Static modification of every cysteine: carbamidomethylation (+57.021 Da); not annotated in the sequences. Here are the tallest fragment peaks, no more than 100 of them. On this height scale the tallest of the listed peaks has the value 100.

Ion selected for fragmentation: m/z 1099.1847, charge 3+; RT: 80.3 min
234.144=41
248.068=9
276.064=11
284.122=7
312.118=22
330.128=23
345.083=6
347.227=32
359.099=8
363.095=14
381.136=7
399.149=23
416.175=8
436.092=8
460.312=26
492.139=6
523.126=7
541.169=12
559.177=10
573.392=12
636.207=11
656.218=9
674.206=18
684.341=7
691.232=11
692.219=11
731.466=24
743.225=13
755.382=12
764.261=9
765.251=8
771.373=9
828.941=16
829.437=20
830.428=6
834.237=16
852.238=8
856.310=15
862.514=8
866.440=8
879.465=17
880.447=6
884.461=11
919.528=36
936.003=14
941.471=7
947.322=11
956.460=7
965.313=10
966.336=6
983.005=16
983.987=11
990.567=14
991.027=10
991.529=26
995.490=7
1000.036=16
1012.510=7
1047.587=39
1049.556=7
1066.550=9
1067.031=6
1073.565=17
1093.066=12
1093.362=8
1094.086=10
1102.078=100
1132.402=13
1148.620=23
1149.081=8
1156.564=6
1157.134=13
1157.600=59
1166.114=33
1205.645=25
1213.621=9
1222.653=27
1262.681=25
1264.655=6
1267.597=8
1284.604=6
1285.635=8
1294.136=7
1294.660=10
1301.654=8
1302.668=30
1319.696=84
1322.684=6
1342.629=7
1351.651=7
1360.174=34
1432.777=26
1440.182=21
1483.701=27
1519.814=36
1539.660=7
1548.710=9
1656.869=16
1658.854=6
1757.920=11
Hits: {"EAESCDCLQGFQLTHSLGGGTGAGMGTLLISK": "99%"}
Modified residues: only the fixed ones | Formula: C137H223N39O49S3 | Precursor error: +0.1 ppm | Cleavages seen: 27 of 31 | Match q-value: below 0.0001 | Source protein: Tubulin beta chain (100114292, A0A7M7G7H9) | Residues: 123-154 | Species: Nasonia vitripennis | Precursor neutral mass: 3294.532 Da
Ion assignments: [(234.144, "y2+"), (248.068, "internal-SC"), (276.064, "internal-CD"), (312.118, "b3-H2O+"), (330.128, "b3+"), (345.083, "internal-SCD-H2O"), (347.227, "y3+"), (363.095, "internal-SCD"), (399.149, "b4-H2O+"), (436.092, "internal-CDC"), (460.312, "y4+"), (492.139, "internal-ESCD"), (523.126, "internal-SCDC"), (559.177, "b5-H2O+"), (573.392, "y5+"), (674.206, "b6-H2O+"), (692.219, "b6+"), (731.466, "y7+"), (828.941, "y18++"), (829.437, "y18++ iso1"), (834.237, "b7-H2O+"), (852.238, "b7+"), (862.514, "y8+"), (879.465, "y19++"), (919.528, "y9+"), (936.003, "y20++"), (947.322, "b8-H2O+"), (990.567, "y10+"), (991.027, "y21-H2O++"), (991.529, "y21-NH3++"), (1000.036, "y21++"), (1047.587, "y11+"), (1073.565, "y22++"), (1093.066, "y23-H2O++"), (1102.078, "y23++"), (1132.402, "b10-H2O+"), (1148.620, "y12+"), (1157.600, "y24-NH3++"), (1166.114, "y24++"), (1205.645, "y13+"), (1222.653, "y25++"), (1262.681, "y14+"), (1294.136, "y26-NH3++"), (1302.668, "y26++"), (1319.696, "y15+"), (1351.651, "y27-NH3++"), (1360.174, "y27++"), (1432.777, "y16+"), (1440.182, "y28++"), (1483.701, "y29++"), (1519.814, "y17+"), (1656.869, "y18+"), (1757.920, "y19+")]

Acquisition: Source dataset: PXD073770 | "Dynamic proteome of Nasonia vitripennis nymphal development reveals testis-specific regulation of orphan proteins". This sample is of Nasonia vitripennis origin. Digest: trypsin. These spectra were measured on Q Exactive HF.